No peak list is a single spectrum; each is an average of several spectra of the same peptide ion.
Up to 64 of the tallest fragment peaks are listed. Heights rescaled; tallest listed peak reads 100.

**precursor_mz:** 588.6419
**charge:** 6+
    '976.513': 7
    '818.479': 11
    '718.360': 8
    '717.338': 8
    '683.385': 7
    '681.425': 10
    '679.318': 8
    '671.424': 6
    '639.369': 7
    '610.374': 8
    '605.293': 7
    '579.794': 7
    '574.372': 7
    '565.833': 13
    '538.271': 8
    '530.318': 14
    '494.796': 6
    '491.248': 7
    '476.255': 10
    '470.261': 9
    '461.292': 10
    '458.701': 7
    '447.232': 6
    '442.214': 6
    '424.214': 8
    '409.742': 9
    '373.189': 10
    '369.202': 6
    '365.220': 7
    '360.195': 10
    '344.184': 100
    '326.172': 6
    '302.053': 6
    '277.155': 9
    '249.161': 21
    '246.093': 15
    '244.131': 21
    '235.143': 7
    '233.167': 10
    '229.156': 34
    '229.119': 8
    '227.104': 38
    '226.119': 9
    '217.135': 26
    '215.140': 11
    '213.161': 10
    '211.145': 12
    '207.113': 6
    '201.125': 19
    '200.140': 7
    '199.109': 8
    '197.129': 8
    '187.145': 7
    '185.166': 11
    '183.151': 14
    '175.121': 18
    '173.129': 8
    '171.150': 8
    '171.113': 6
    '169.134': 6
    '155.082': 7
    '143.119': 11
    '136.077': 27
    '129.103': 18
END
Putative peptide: MN[Deamidated]VPFQLADSALDKLFLEESFAAGLHALKGHR
Assignment confidence: 85%
Elemental formula: C160H248N42O46S
Protein's organism: Escherichia coli
Stretches of unproven order: M1-S20, G24-L25, L28-K29, G30-H31
Peak annotations: y1 at 175.121 | y10²⁺ at 530.318 | y11²⁺ at 565.833 | y7 at 818.479 | y6 at 681.425 | y7²⁺ at 409.742 | y5 at 610.374 | y12²⁺ at 639.369 | y9²⁺ at 494.796 | y3 at 369.202

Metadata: The analysed material came from Escherichia coli. The peptide ions were fragmented by HCD.